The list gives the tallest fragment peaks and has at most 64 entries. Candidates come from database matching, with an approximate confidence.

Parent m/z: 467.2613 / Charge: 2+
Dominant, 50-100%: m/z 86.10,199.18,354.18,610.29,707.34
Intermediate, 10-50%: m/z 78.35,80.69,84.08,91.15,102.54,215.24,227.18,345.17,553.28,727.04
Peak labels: {"y4": 553.28, "y5": 610.29, "y6": 707.34, "y6(2+)": 354.18, "b2": 227.18, "y6-H2O(2+)": 345.17, "a2": 199.18, "immonium L/I": 86.10}
Putative peptide: ILPGTYNR - probable, 90%
Mods: none
Formula: C42H68N12O12
Monoisotopic mass: 932.5080 Da
Precursor error: +0.1 ppm
Share of listed intensity explained: 85%
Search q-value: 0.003
Residues whose order the peaks leave open: T5-R8

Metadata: The sample derives from Arabidopsis thaliana. Recorded for this sample: material: seedlings; time: 1 week old; genotype: wild type; treatment: GFP-Trap pull-down; extract: GFP-Trap immunoprecipitate, on-bead digest. Protease for the digest: trypsin. Recorded with HCD fragmentation (instrument: Orbitrap Eclipse).